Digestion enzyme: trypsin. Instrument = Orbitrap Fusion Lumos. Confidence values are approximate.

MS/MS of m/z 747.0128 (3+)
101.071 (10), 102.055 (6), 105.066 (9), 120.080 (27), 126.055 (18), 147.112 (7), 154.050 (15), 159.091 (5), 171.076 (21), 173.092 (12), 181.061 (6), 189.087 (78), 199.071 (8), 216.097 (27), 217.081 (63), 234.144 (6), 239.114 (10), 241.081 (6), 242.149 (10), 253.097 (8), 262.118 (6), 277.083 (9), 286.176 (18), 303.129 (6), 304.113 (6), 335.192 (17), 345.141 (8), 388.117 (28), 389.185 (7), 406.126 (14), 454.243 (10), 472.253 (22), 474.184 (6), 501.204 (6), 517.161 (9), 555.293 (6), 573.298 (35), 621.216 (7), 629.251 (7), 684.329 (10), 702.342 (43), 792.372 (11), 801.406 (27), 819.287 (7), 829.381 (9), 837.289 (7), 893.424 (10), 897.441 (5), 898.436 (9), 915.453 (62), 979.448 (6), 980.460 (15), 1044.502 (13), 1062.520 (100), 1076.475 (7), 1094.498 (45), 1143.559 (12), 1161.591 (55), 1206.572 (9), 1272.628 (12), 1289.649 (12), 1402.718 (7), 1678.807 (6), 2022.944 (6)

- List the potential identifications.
    SESQEEM[Oxidation]LQVFNVETHTSK	confident, 99%

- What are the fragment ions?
  y1	147.112
y2	234.144
y3	335.192
y4	472.253
y5	573.298
y6	702.342
y7	801.406
y8	915.453
y9	1062.520
y10	1161.591
y11	1289.649
y12	1402.718
y14	1678.807
y17	2022.944
b2	217.081
b3	304.113
b7	837.289
y4-H2O	454.243
y5-H2O	555.293
y6-H2O	684.329
y8-H2O	897.441
y9-H2O	1044.502
y11-NH3	1272.628
b2-H2O	199.071
b7-H2O	819.287
a2	189.087
internal-SQ	216.097
internal-TH	239.114
internal-LQ	242.149
internal-FN	262.118
internal-EM[Oxidation]	277.083
internal-ESQ	345.141
internal-EEM[Oxidation]-H2O	388.117
internal-M[Oxidation]LQ	389.185
internal-EEM[Oxidation]	406.126
internal-ESQE	474.184
Q immonium	101.071
E immonium	102.055
F immonium	120.080

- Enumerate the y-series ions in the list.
  y1, y2, y3, y4, y5, y6, y7, y8, y9, y10, y11, y12, y14 and y17.

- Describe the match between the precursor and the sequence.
  Expected m/z 747.0110; deviation +2.5 ppm.